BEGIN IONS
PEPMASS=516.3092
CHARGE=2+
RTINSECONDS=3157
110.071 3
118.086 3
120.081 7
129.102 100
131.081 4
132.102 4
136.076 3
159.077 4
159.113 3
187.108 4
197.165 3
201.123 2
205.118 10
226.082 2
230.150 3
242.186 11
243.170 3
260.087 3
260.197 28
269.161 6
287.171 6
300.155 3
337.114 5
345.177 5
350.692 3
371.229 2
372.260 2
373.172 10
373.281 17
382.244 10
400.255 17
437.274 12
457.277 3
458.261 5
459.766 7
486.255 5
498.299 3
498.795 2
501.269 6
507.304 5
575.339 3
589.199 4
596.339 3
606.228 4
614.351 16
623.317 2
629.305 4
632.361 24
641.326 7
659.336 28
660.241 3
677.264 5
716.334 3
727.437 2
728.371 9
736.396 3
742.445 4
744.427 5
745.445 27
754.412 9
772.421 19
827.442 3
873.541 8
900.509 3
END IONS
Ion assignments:
659.336	b7
260.197	y2
745.445	y7
632.361	y6
772.421	b8
400.255	b4
373.281	y3
614.351	y6-H2O
437.274	y8 2+
242.186	y2-H2O
382.244	b4-H2O
373.172	int LGSD
754.412	b8-H2O
873.541	y8
641.326	b7-H2O
269.161	b3-H2O
287.171	b3
744.427	a8
507.304	parent-H2O 2+
132.102	y1
131.081	a2
159.077	b2
457.277	b5
230.150	int TK
260.087	int GSD
900.509	b9
243.170	y2-NH3
575.339	y5
727.437	y7-H2O
372.260	a4
Potential peptides: {"GTKLGSDIKL": "99%"}
Modifications: none; Chemical formula: C45H82N12O15; Calculated mass: 1030.6023 Da; Mass error: +1.5 ppm; Share of listed intensity explained: 56%; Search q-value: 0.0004; Protein match: 3-ketoacyl-CoA thiolase, mitochondrial (ACAA2, P42765); Species: Homo sapiens; Measured neutral mass: 1030.604 Da

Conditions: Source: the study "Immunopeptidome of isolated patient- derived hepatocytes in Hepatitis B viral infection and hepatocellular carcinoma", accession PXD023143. Organism(s): Homo sapiens. Recorded for this sample: extract: HLA-I bound peptides (immunoprecipitation). Undigested sample; no protease applied. The fragmentation method was HCD, and the measurements were made on Orbitrap Fusion Lumos.